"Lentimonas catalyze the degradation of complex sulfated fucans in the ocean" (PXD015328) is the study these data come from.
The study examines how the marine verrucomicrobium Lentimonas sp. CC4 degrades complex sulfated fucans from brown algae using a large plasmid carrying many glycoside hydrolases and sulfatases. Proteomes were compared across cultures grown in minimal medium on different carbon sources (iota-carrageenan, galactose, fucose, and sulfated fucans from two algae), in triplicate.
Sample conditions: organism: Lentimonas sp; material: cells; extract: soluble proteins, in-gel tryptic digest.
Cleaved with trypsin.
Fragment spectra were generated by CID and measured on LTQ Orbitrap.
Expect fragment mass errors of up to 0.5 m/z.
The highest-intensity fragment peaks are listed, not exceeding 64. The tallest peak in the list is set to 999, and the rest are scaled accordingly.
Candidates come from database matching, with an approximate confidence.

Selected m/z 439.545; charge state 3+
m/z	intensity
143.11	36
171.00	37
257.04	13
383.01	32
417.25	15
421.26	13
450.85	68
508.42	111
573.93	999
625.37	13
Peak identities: 625.37 is y5; 450.85 is y7^2; 508.42 is y8^2; 573.93 is y9^2; 383.01 is y9^3; 171.00 is b2; 417.25 is b4; 143.11 is a2
Peptide: GLMDFKFDESK
Confidence in the match: 0.90
Elemental formula: C59H89N13O19S | Calculated mass: 1315.6118 Da | Explained intensity: 98% | Cleavages seen: 4 of 10 | Stretches of unproven order: G1-L2, F5-K6, F7-K11